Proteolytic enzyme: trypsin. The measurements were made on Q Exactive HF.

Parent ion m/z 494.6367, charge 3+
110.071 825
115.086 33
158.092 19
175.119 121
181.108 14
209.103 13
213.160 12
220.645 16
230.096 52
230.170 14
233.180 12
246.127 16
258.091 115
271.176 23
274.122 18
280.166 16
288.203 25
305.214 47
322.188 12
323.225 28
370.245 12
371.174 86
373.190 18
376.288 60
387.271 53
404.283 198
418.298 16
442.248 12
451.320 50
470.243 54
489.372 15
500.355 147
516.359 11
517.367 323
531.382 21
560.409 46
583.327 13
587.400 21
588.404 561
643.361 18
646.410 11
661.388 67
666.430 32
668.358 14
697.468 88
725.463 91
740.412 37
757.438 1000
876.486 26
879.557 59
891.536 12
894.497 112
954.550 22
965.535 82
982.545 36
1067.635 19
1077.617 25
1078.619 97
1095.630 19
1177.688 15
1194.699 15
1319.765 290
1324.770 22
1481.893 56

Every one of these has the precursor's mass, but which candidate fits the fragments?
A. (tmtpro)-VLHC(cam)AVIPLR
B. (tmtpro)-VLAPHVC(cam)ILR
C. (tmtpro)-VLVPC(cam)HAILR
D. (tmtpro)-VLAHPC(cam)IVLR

Option D, (tmtpro)-VLAHPC(cam)IVLR. For the b and y ions, the match counts are 7 for A, 9 for B, 7 for C and 15 for D.

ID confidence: almost certain, 99%
Marked peaks: 175.119 is y1, 288.203 is y2, 387.271 is y3, 500.355 is y4, 757.438 is y6, 894.497 is y7, 965.535 is y8, 1078.619 is y9, 404.283 is b1, 517.367 is b2, 588.404 is b3, 725.463 is b4, 982.545 is b6, 1095.630 is b7, 1194.699 is b8, 158.092 is y1-NH3, 271.176 is y2-NH3, 370.245 is y3-NH3, 643.361 is y5-NH3, 740.412 is y6-NH3, 1077.617 is b7-H2O, 376.288 is a1, 489.372 is a2, 560.409 is a3, 697.468 is a4, 954.550 is a6, 1067.635 is a7, 1481.893 is precursor, 181.108 is int(AH-CO), 209.103 is int(AH), 213.160 is int(IV), 230.096 is int(PC(cam)-CO), 246.127 is int(C(cam)I-CO), 258.091 is int(PC(cam)), 274.122 is int(C(cam)I), 322.188 is int(LAH), 371.174 is int(PC(cam)I), 373.190 is int(C(cam)IV), 470.243 is int(PC(cam)IV), 583.327 is int(PC(cam)IVL), 110.071 is H immonium, 305.214 is cleaved tag